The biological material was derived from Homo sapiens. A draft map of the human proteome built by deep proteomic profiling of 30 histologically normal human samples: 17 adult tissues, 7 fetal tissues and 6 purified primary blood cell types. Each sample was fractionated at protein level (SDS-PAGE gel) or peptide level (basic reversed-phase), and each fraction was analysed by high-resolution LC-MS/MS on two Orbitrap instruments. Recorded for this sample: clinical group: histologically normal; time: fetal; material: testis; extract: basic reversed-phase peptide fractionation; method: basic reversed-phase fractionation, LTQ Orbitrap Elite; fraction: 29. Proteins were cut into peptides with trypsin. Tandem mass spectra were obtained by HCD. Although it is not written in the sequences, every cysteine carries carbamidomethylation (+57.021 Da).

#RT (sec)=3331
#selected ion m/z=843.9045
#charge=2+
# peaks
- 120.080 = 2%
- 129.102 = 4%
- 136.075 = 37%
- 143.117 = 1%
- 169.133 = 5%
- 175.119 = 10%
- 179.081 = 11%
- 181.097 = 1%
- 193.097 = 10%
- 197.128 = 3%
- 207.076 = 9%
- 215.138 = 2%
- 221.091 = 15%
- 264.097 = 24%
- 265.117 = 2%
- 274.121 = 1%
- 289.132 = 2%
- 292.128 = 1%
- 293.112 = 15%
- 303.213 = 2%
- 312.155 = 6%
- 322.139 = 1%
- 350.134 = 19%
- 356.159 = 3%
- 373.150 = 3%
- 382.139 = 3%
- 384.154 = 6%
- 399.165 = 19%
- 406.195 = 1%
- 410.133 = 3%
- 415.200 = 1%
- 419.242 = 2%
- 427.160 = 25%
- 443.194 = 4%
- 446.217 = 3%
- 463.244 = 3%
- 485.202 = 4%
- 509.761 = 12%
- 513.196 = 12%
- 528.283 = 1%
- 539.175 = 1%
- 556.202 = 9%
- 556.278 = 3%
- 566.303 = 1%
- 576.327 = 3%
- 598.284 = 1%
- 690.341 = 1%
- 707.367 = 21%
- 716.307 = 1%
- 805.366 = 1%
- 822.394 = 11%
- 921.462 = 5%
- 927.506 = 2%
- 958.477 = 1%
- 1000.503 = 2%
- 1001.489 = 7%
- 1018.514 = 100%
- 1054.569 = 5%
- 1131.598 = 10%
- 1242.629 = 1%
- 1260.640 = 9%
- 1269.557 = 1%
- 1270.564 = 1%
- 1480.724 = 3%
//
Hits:
#1 (carb)-YGYEIPVDMLCKR 0.99
Mods: carbamylation on the N-terminus; Chemical formula: C74H115N19O22S2; Calculated mass: 1685.7905 Da; Mass error: +2.3 ppm; Matched intensity: 87%; Backbone bonds with an ion: 12 of 12; Protein: Proteasome subunit alpha type-6 (PSMA6, P60900); Position in protein: 105-117; Observed mass: 1685.794 Da
Explained peaks: 175.119 y1 | 303.213 y2 | 463.244 y3 | 576.327 y4 | 707.367 y5 | 822.394 y6 | 921.462 y7 | 1018.514 y8 | 509.761 y8(2+) | 1131.598 y9 | 566.303 y9(2+) | 1260.640 y10 | 1480.724 y12 | 207.076 b1 | 264.097 b2 | 427.160 b3 | 556.202 b4 | 446.217 y3-NH3 | 690.341 y5-NH3 | 805.366 y6-NH3 | 1000.503 y8-H2O | 1001.489 y8-NH3 | 1242.629 y10-H2O | 179.081 a1 | 399.165 a3 | 169.133 int(PV-CO) | 193.097 int(GY-CO) | 197.128 int(PV) | 221.091 int(GY) | 265.117 int(YE-CO) | 274.121 int(LC) | 289.132 int(CK) | 293.112 int(YE) | 312.155 int(PVD) | 350.134 int(GYE) | 406.195 int(YEI) | 443.194 int(PVDM) | 556.278 int(PVDML) | 716.307 int(PVDMLC) | 136.075 Y immonium